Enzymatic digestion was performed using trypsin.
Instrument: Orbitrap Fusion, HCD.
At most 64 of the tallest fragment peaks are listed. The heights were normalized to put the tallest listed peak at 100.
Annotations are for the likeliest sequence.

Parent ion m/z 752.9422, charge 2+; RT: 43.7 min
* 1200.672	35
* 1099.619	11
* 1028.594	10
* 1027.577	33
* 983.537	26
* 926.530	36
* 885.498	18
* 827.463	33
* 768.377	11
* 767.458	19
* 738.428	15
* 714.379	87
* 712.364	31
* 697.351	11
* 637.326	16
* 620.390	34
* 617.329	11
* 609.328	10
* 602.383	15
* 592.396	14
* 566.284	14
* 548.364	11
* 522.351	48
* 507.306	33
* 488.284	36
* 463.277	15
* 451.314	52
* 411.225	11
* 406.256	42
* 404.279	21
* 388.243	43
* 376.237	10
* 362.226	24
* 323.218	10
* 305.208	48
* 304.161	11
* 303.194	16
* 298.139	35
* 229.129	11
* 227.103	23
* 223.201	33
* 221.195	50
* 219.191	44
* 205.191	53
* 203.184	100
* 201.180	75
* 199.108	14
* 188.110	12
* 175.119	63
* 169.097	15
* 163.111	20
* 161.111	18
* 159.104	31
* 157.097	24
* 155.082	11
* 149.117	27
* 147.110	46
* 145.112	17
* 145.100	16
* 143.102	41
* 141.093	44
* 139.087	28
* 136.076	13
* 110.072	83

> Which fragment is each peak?
y1 451.314; y2 522.351; b1 406.256; b3 620.390; b2 507.306; b6 983.537; b4 767.458; y5 885.498; b3-H2O 602.383; y4 738.428; a3 592.396; y7 1099.619

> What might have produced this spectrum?
[+304.2054]-TTIFTDAK[+304.2054] (confidence 0.99)

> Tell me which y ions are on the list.
y1, y2, y4, y5 and y7.